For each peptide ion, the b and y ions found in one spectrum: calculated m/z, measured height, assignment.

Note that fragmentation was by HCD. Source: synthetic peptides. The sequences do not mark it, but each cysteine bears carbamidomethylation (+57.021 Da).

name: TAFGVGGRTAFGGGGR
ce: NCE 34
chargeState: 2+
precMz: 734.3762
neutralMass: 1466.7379
mzs: [173.0921,175.1190,289.1619,320.1605,346.1833,377.1819,403.2048,439.7332,468.2439,476.2504,496.7547,546.2889,550.2732,574.7996,621.3104,648.3338,683.8524,722.3580,746.3944,847.4421,878.4591,935.4806,992.5021,1065.5476,1122.5691,1179.5906,1236.6119,1293.6334]
intensities: [100,69,10,25,16,73,43,9,8,18,20,9,37,27,43,42,36,74,26,7,6,7,17,17,12,7,11,23]
ann: ["b2","y1","y3","b3","y4","b4","y5","y9++","y10++","b5","y11++","y12++","y6","y13++","y7","y14++","y15++","y8","b8","b9","y9","y10","y11","b11","b12","b13","b14","b15"]

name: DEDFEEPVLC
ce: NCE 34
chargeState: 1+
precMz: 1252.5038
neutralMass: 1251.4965
mzs: [179.0485,245.0768,292.1326,360.1038,391.2010,488.2537,507.1722,617.2963,636.2148,765.2574,862.3101,961.3785,1074.4626]
intensities: [32,19,100,48,7,68,11,2,11,6,2,2,1]
ann: ["y1","b2","y2","b3","y3","y4","b4","y5","b5","b6","b7","b8","b9"]

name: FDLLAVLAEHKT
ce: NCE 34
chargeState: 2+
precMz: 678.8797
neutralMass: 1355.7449
mzs: [120.0655,248.1605,263.1026,349.6952,376.1867,385.2194,399.2294,434.7480,489.2708,491.2900,514.2620,547.8320,560.3079,585.2991,605.3455,659.3763,698.3832,797.4516,868.4887,981.5728,1094.6569,1209.6837]
intensities: [3,17,100,1,98,49,3,4,11,6,13,7,15,29,2,6,45,45,81,33,8,5]
ann: ["y1","y2","b2","y6++","b3","y3","y7++","y8++","b4","y9++","y4","y10++","b5","y5","y11++","b6","y6","y7","y8","y9","y10","y11"]

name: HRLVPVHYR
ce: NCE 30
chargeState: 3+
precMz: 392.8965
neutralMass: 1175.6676
mzs: [147.5873,175.1190,204.1293,238.1242,253.6635,287.6584,294.1673,302.1899,336.1848,338.1823,351.7241,407.2514,475.2412,506.3198,520.3116,574.3096,603.3726,671.3624,702.4410]
intensities: [6,33,17,38,35,1,18,40,18,42,1,16,100,78,2,25,1,37,16]
ann: ["b2++","y1","b3++","y3++","b4++","y4++","b2","b5++","y5++","y2","b6++","b3","y3","b4","y8++","y4","b5","y5","b6"]

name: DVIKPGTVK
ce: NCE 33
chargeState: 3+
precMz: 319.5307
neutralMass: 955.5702
mzs: [147.1128,215.1026,246.1812,251.1552,315.2027,347.2289,371.7447,404.2504,501.3031,629.3981]
intensities: [21,4,14,9,6,8,1,17,100,13]
ann: ["y1","b2","y2","y5++","y6++","y3","y7++","y4","y5","y6"]

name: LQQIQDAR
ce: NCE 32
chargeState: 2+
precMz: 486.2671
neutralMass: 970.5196
mzs: [175.1190,242.1499,245.1244,246.1561,301.6665,361.1830,365.6957,370.2085,483.2926,489.2416,602.3256,730.3842,858.4428]
intensities: [8,41,1,29,2,13,1,13,1,31,41,100,7]
ann: ["y1","b2","y4++","y2","y5++","y3","y6++","b3","b4","y4","y5","y6","y7"]

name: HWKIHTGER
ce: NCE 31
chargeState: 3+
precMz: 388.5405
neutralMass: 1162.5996
mzs: [175.1190,300.1484,304.1616,324.1455,351.6954,356.6905,361.1830,420.7379,452.2405,462.2307,513.7776,565.3245,599.2896,712.3737,840.4686]
intensities: [77,33,4,33,19,5,42,13,8,100,9,14,54,42,9]
ann: ["y1","y5++","y2","b2","b5++","y6++","y3","y7++","b3","y4","y8++","b4","y5","y6","y7"]

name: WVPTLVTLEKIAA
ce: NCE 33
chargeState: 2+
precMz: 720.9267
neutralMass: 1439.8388
mzs: [161.0921,274.1761,286.1550,402.2711,531.3137,578.3528,644.3978,696.4079,745.4454,844.5139,957.5979,1058.6456,1155.6984]
intensities: [33,7,72,25,22,100,22,8,74,36,28,21,95]
ann: ["y2","y3","b2","y4","y5","y11++","y6","b6","y7","y8","y9","y10","y11"]

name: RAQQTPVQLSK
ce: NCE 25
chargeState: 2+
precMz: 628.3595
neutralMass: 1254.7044
mzs: [147.1128,228.1455,234.1448,293.1588,341.6852,347.2289,356.2041,391.2194,455.2487,475.2875,484.2627,511.7907,555.3067,585.3104,671.4086,772.4564,781.4315,909.4901,1022.5742,1099.6106,1109.6062]
intensities: [44,3,100,2,12,60,4,20,56,30,14,44,33,73,30,6,60,92,87,6,50]
ann: ["y1","b2","y2","b5++","b6++","y3","b3","b7++","b8++","y4","b4","b9++","b10++","b5","y6","y7","b7","b8","b9","y10","b10"]

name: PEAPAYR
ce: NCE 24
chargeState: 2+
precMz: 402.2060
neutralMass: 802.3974
mzs: [175.1190,227.1026,298.1397,338.1823,466.2296,506.2722,577.3093,706.3519]
intensities: [7,66,43,2,3,76,100,53]
ann: ["y1","b2","b3","y2","b5","y4","y5","y6"]

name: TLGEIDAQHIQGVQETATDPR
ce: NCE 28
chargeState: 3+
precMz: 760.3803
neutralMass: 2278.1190
mzs: [175.1190,215.1390,272.1717,387.1987,401.2031,488.2463,514.2871,559.2834,632.3200,660.3311,726.3655,745.8835,789.3737,790.3948,825.9133,883.4268,896.4472,917.4323,939.9689,1033.0009,1073.5222,1078.5527,1201.5808,1314.6648,1362.7012]
intensities: [5,45,92,5,16,7,2,6,4,15,10,2,14,3,9,28,3,15,20,100,13,2,9,5,5]
ann: ["y1","b2","y2","y3","b4","y4","b5","y5","b12++","y6","y13++","b14++","y7","y14++","y15++","y16++","b17++","y8","y17++","y19++","y10","b10","y11","y12","b13"]

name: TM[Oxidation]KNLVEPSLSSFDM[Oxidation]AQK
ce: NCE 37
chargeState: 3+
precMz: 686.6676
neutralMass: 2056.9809
mzs: [147.1128,249.0903,275.1714,346.2085,377.1853,378.1733,416.7153,465.2417,491.2282,493.2439,604.3123,608.2708,613.7897,652.3317,703.3807,755.3392,832.4233,842.3713,929.4033,1016.5081,1042.4874,1129.5194,1226.5721]
intensities: [50,51,46,54,19,8,8,10,41,48,60,52,12,8,47,50,38,60,100,13,28,34,14]
ann: ["y1","b2","y2","y3","b3","y6++","b7++","b8++","b4","y4","b5","y5","y11++","b12++","b6","y6","b7","y7","y8","b9","y9","y10","y11"]

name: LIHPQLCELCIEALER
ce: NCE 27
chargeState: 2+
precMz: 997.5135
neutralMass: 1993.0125
mzs: [175.1190,304.1616,364.2343,417.2456,488.2827,589.3456,617.3253,702.4297,730.4094,789.3943,815.9000,862.4604,884.4294,890.4400,940.9715,991.5030,1003.5241,1104.5870,1132.5667,1292.5973,1377.7018,1405.6814,1506.7444,1533.7400,1630.7927,1767.8517,1819.9081]
intensities: [4,2,88,2,5,4,3,4,2,2,51,4,75,6,3,2,4,2,4,13,2,9,3,7,100,1,2]
ann: ["y1","y2","b3","y3","y4","b5","y5","b6","y6","b13++","y13++","b7","y14++","y7","y15++","b8","y8","b9","y9","y10","b11","y11","b12","y12","y13","y14","b15"]

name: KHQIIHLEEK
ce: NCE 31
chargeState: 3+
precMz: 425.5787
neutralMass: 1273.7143
mzs: [147.1128,266.1612,276.1554,328.1741,384.7162,394.2197,405.1980,435.7690,500.2903,505.2875,507.3038,518.2820,564.8116,573.8170,655.3409,757.4468,768.4250,881.5091,1009.5677]
intensities: [86,7,54,33,5,5,23,12,24,5,13,63,13,100,57,5,18,25,7]
ann: ["y1","b2","y2","y5++","y6++","b3","y3","b7++","b8++","y8++","b4","y4","b9++","y9++","y5","b6","y6","y7","y8"]